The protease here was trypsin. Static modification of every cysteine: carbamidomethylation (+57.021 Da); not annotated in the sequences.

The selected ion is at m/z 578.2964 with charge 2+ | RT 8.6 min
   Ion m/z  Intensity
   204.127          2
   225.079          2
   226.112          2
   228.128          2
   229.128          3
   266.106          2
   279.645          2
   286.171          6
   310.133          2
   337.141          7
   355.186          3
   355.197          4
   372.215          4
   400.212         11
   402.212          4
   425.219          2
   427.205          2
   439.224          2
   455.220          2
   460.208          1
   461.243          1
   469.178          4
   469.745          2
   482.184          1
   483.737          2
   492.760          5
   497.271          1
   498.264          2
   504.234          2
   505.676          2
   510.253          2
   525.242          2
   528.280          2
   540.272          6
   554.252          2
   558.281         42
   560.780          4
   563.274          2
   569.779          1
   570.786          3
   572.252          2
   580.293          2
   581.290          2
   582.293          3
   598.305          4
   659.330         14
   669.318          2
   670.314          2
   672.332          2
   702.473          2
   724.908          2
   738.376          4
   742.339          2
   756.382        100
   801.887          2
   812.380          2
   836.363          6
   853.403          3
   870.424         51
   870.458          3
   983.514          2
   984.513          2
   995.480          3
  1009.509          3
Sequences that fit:
1) TAINPTPAGEGK [99%]
Mods: none
Formula: C49H82N14O18
Precursor mass error: -12.9 ppm
Explained intensity: 71%
Precursor neutral mass: 1154.578 Da
Peptide ends: one end was not made by the enzyme
Stretches of unproven order: T1-A2, A8-G11
Identified fragments:
461.243 → y5
558.281 → y6
279.645 → y6++
659.330 → y7
756.382 → y8
870.424 → y9
983.514 → y10
286.171 → b3
400.212 → b4
497.271 → b5
598.305 → b6
1009.509 → b11
540.272 → y6-H2O
738.376 → y8-H2O
853.403 → y9-NH3
427.205 → y9-NH3++
483.737 → y10-NH3++
580.293 → b6-H2O
581.290 → b6-NH3
569.779 → parent-NH3++
984.513 → y10 13C